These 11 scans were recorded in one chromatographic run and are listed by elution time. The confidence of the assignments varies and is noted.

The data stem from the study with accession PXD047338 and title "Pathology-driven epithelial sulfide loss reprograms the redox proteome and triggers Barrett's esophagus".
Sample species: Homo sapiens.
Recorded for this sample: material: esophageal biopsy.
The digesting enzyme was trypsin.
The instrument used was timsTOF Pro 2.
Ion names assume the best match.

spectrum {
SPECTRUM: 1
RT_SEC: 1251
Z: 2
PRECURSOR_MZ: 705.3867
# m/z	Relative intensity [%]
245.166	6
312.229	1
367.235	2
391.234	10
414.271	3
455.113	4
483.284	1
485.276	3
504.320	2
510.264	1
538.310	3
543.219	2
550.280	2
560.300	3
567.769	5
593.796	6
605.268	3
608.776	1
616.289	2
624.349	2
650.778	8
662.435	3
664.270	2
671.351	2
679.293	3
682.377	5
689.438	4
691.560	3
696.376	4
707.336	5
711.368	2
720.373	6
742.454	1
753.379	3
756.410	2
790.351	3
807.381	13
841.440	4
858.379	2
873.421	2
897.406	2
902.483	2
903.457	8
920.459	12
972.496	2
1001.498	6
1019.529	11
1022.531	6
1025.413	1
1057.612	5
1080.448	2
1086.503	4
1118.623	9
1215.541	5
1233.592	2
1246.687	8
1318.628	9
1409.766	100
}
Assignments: y7 at 807.381, y8 +L at 920.459, y9 +V at 1019.529, y9 2+ at 510.264, y11 +KV at 1246.687, b3 +YKV at 391.234, y5-NH3 at 616.289, y7-NH3 at 790.351, precursor-H2O 2+ at 696.376
Best hit: YKVVLSSQDKDK
Match confidence: probable, 90%
PTMs: none; Matched intensity: 19%; Measured neutral mass: 1408.759 Da

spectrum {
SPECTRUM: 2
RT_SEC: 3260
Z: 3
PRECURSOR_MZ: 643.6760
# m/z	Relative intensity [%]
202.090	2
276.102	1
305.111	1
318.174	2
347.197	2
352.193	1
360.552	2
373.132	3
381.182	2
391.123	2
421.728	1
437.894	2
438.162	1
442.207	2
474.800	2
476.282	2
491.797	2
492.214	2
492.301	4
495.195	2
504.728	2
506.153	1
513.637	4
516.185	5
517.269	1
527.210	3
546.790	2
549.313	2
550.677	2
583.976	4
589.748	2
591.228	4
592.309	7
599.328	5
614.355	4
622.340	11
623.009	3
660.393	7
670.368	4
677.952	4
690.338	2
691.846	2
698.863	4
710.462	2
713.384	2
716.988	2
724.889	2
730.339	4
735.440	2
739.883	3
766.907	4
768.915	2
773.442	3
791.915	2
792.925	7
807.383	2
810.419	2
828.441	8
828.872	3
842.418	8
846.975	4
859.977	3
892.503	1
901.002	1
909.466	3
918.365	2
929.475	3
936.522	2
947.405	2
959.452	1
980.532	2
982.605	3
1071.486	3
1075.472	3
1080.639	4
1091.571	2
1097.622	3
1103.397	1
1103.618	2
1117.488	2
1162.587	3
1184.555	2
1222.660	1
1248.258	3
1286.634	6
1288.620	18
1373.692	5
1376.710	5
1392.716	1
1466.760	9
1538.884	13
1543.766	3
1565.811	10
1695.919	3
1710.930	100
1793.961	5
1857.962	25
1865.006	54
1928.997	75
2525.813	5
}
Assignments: y9 at 982.605, y9 2+ at 491.797, y10 +D at 1097.622, y10 2+ at 549.313, y14 at 1538.884, y16 +GD at 1710.930, y17 +M(ox) at 1857.962, y17 2+ at 929.475, b3 +AM(ox)G at 276.102, b4 +D at 391.123, b9 at 947.405, b16 2+ at 842.418, y16-H2O 2+ at 846.975, y17-CH4SO at 1793.961, precursor-CH4SO 3+ at 622.340, precursor at 1928.997, internal GDAE at 373.132
Best hit: AM(ox)GDAEIKDGERLPLAVK
Match confidence: probable, 90%
PTMs: oxidation on M2; Matched intensity: 46%; Measured neutral mass: 1928.006 Da

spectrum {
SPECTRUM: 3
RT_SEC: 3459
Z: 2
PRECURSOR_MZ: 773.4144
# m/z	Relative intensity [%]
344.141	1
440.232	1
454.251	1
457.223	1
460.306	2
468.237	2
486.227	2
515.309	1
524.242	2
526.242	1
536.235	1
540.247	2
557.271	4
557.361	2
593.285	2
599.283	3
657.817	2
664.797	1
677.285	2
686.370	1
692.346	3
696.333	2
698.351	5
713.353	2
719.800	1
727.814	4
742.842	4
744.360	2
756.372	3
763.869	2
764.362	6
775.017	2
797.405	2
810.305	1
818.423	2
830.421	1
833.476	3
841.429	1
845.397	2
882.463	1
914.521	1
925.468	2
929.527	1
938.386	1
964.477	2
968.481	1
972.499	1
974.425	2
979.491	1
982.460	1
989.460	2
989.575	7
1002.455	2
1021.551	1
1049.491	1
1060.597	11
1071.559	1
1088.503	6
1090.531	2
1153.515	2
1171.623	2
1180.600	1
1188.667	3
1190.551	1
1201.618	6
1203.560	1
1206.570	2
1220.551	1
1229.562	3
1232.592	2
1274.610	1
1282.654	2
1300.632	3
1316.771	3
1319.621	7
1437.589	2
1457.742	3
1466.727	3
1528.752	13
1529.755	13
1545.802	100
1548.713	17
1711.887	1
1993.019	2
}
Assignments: y4 at 460.306, y5 +P at 557.361, y7 +FE at 833.476, y9 +GV at 989.575, y10 +A at 1060.597, y11 +Q at 1188.667, y12 +K at 1316.771, b4 at 486.227, b5 +A at 557.271, b7 +GV at 713.353, b9 +FE at 989.460, b12 +PTI at 1300.632, y8-H2O at 914.521, y11-NH3 at 1171.623, b5-NH3 at 540.247, b7-NH3 at 696.333, b12-H2O at 1282.654
Best hit: DNKQAGVFEPTIVK
Match confidence: confident, 99%
PTMs: none; Matched intensity: 16%; Measured neutral mass: 1544.814 Da

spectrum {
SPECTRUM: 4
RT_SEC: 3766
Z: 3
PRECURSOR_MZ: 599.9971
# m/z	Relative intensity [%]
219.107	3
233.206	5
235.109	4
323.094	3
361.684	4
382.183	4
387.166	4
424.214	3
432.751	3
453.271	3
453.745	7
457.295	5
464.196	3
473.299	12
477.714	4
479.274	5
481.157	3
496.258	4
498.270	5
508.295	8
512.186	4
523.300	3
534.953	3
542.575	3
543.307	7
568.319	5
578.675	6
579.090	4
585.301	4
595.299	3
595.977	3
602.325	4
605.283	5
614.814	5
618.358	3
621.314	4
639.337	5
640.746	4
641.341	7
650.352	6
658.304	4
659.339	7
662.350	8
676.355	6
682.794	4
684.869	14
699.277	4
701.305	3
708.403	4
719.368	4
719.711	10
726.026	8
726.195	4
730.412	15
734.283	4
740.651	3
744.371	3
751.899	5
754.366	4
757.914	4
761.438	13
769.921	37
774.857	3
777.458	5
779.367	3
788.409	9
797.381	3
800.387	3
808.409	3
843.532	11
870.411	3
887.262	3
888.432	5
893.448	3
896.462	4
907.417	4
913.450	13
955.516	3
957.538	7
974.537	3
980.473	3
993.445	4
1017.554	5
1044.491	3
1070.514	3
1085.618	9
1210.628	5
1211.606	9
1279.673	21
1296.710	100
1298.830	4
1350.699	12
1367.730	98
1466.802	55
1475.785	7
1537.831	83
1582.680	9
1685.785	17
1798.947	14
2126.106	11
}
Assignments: y5 at 602.325, y6 +K at 730.412, y8 +NL at 957.538, y8 2+ at 479.274, y9 +Q at 1085.618, y9 2+ at 543.307, y11 +PN at 1296.710, y12 +A at 1367.730, y13 +V at 1466.802, y14 +A at 1537.831, b9 at 955.516, y5-NH3 at 585.301, y11-NH3 at 1279.673, y12-NH3 at 1350.699
Best hit: LFAVAPNQNLKEQGLR
Match confidence: confident, 99%
PTMs: none; Matched intensity: 47%; Measured neutral mass: 1796.969 Da

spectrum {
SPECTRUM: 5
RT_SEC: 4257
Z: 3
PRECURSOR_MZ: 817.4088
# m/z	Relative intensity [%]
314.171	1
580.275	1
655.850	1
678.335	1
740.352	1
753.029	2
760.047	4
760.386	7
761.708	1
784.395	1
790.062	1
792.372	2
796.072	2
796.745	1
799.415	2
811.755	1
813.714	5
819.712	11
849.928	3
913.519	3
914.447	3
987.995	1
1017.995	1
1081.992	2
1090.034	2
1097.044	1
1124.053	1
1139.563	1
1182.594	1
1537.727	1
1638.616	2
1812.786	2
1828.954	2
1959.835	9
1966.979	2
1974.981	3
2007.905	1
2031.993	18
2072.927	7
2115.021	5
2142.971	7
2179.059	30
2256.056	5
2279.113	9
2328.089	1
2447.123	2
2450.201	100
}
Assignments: y8 at 913.519, y11 +GPD at 1182.594, y12 2+ +K at 655.850, y15 2+ +SEA at 799.415, y16 2+ +T at 849.928, y17 2+ +E at 914.447, y18 +F at 1974.981, y18 2+ at 987.995, y19 +G at 2031.993, y21 2+ +VF at 1139.563, y21 3+ at 760.047, b15 at 1537.727, b18 +GM(ox)A at 1812.786, b21 +LPR at 2179.059, b21 2+ at 1090.034, y21 3+ isotope at 760.386
Best hit: TAVFGFETSEAKGPDGM(ox)ALPRPR
Match confidence: confident, 99%
PTMs: oxidation on M17; Matched intensity: 30%; Measured neutral mass: 2449.205 Da

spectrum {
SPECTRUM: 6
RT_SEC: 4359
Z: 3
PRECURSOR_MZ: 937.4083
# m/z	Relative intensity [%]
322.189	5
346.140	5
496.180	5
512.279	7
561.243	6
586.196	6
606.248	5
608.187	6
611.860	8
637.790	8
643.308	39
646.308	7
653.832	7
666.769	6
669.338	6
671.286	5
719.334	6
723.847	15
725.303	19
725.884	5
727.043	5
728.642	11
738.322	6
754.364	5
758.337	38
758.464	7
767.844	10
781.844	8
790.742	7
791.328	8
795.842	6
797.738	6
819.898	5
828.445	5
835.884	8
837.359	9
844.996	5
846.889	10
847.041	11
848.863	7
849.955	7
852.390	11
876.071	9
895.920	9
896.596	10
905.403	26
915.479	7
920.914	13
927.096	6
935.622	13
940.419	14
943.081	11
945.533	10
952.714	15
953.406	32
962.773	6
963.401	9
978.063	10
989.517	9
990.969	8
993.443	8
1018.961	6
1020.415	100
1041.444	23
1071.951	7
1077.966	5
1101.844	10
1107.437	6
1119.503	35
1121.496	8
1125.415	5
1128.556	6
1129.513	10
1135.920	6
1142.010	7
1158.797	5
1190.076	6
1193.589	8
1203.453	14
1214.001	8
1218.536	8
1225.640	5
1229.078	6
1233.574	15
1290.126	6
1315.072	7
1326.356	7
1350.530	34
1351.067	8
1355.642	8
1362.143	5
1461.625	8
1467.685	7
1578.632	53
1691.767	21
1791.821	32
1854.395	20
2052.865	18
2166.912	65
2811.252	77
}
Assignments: y5 at 643.308, y6 +D at 758.337, y7 +F at 905.403, y8 +D at 1020.415, y9 +V at 1119.503, y14 2+ at 852.390, b9 at 1107.437, b11 +DQ at 1350.530, b12 2+ +V at 725.303, b13 +E at 1578.632, b16 2+ +LVD at 953.406, b17 +F at 2052.865, b11-H2O 2+ at 666.769, b14-H2O 2+ at 837.359
Best hit: KEVEETDEM(ox)DQVELVDFDPNQER
Match confidence: probable, 90%
PTMs: oxidation on M9; Matched intensity: 33%; Measured neutral mass: 2809.203 Da

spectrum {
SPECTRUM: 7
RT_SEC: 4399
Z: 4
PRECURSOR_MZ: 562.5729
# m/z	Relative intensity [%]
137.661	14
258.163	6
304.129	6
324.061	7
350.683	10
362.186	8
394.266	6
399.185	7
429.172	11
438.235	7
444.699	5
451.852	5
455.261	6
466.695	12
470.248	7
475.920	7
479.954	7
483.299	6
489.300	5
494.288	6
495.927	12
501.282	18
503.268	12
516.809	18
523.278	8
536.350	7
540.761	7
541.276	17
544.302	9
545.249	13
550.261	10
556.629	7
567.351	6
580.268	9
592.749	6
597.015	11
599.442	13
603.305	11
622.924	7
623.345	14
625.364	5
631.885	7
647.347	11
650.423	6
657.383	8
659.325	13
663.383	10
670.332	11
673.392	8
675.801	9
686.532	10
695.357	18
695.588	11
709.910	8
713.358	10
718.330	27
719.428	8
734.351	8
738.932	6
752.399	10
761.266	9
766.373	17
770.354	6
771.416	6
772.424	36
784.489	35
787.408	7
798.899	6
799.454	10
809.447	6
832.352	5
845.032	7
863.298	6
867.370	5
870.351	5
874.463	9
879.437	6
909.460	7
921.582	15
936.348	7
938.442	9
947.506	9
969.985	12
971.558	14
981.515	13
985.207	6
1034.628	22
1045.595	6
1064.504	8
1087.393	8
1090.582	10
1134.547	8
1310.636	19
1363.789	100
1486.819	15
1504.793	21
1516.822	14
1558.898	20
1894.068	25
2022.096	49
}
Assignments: y7 at 784.489, y9 +IH at 1034.628, y10 2+ +V at 567.351, y11 2+ +E at 631.885, y12 +T at 1363.789, y12 3+ at 455.261, y13 2+ +I at 738.932, b7 at 771.416, y12-H2O 2+ at 673.392, b14-NH3 2+ at 752.399
Best hit: LIKEGETITEVIHGEPIIKK
Match confidence: probable, 90%
PTMs: none; Matched intensity: 18%; Measured neutral mass: 2246.262 Da

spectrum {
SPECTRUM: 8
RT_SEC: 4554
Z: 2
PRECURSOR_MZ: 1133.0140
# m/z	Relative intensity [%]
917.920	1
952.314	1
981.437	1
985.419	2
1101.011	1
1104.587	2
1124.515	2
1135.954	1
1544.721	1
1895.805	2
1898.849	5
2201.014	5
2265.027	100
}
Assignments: precursor-NH3 2+ at 1124.515, precursor at 2265.027
Best hit: SPLAPSEGAGSDVFDGDLGM(ox)GAAK
Match confidence: possible, 60%
Measured neutral mass: 2264.013 Da

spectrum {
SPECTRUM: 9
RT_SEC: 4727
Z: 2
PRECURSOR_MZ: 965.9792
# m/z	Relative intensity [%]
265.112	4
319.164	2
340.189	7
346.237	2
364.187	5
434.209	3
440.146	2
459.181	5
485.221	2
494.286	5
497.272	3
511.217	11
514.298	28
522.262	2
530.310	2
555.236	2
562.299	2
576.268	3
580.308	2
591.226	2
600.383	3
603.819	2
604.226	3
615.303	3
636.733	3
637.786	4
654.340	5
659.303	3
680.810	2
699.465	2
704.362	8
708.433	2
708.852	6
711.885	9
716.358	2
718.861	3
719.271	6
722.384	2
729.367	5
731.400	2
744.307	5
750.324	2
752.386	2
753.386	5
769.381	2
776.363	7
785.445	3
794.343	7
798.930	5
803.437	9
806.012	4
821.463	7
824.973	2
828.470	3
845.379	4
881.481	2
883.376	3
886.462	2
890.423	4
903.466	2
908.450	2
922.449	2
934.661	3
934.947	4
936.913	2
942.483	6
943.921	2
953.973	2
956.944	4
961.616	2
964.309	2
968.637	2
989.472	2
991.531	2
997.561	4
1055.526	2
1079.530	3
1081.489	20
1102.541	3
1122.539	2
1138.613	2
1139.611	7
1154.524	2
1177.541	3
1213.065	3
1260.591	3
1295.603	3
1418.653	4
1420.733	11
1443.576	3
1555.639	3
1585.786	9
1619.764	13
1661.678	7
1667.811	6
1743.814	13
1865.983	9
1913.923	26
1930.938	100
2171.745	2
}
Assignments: y4 at 514.298, y8 at 942.483, y10 +PV at 1138.613, y13 +PNA at 1420.733, b3 +TYV at 364.187, b4 +M(ox) at 511.217, b8 at 890.423, b9 +V at 989.472, y4-NH3 at 497.272
Best hit: TYVM(ox)PNAPVDEAIPLER
Match confidence: probable, 90%
PTMs: oxidation on M4; Matched intensity: 13%; Measured neutral mass: 1929.944 Da

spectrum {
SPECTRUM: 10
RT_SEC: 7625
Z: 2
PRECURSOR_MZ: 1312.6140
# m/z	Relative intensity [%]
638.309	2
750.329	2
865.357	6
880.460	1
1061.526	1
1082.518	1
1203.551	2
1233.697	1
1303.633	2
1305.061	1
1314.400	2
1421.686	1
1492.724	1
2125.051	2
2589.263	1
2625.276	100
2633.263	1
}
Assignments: y6 at 638.309, y13 at 1421.686, y14 +A at 1492.724, b7 at 750.329, b8 +D at 865.357, b12 at 1203.551
Best hit: DDVSSFVDPGLALQDAQDLYAAGEK
Match confidence: possible, 60%
Measured neutral mass: 2623.213 Da

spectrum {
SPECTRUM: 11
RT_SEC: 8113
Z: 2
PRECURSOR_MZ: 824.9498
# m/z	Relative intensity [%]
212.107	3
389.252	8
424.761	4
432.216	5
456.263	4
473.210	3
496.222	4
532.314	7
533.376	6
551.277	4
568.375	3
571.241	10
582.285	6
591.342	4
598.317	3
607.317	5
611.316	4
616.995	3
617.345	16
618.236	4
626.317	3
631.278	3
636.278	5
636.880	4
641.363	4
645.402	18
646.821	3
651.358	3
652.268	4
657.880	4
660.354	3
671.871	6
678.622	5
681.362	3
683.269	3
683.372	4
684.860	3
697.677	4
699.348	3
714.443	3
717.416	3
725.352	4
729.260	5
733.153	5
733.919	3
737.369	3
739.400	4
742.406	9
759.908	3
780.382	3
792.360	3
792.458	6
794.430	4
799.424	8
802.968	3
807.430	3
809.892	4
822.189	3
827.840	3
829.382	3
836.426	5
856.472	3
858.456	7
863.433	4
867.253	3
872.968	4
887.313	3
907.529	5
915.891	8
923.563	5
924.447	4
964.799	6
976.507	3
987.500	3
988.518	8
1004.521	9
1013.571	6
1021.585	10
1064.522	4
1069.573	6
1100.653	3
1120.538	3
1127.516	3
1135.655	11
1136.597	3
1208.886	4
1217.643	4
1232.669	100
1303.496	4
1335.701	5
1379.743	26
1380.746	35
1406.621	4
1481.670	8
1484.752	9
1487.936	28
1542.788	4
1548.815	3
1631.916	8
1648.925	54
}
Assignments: y4 at 532.314, y5 +I at 645.402, y7 +YV at 907.529, y8 +N at 1021.585, y10 +PN at 1232.669, y11 +F at 1379.743, b9 at 1004.521, b6-NH3 at 611.316, b7-NH3 at 725.352, b9-NH3 at 987.500, internal FPNN at 473.210, y11 isotope at 1380.746
Best hit: VGIFPNNYVIPIFR
Match confidence: probable, 90%
PTMs: none; Matched intensity: 32%; Measured neutral mass: 1647.885 Da